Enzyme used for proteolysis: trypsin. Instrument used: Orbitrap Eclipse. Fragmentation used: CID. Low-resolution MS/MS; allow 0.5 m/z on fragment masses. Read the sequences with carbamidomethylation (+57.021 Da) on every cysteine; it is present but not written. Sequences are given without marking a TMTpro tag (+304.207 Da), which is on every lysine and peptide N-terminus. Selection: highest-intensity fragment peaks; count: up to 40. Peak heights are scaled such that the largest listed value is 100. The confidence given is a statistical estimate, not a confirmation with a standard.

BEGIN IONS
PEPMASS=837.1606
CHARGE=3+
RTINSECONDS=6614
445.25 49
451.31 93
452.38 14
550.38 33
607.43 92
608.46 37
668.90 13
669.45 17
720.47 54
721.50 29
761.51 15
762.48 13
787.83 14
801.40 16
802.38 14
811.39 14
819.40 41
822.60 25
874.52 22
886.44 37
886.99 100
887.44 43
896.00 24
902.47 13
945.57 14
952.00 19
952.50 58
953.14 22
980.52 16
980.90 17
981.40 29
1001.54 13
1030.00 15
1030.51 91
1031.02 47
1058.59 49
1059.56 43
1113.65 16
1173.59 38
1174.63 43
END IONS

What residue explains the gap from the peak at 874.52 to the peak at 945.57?
Subtraction gives 71.05, which matches the residue mass of alanine (A) (71.04).

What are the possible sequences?
1. VDELIALDPITGTFLGVK: almost certain, 99%

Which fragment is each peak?
451.31  y1+ +K
550.38  y2+ +V
607.43  y3+ +G
720.47  y4+ +L
668.90  y10++
761.51  b4+
874.52  b5+ +I
945.57  b6+ +A
1058.59  b7+ +L
1173.59  b8+ +D
896.00  b14++
952.50  b15++ +L
980.90  b16++ +G
1030.51  b17++ +V
886.44  b14-H2O++
452.38  y1+ isotope
608.46  y3+ isotope
721.50  y4+ isotope

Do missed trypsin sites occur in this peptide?
Missed sites: 0.

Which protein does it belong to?
Uncharacterized protein (KY5_0425, A0A291Q1P0), residues 23 to 40.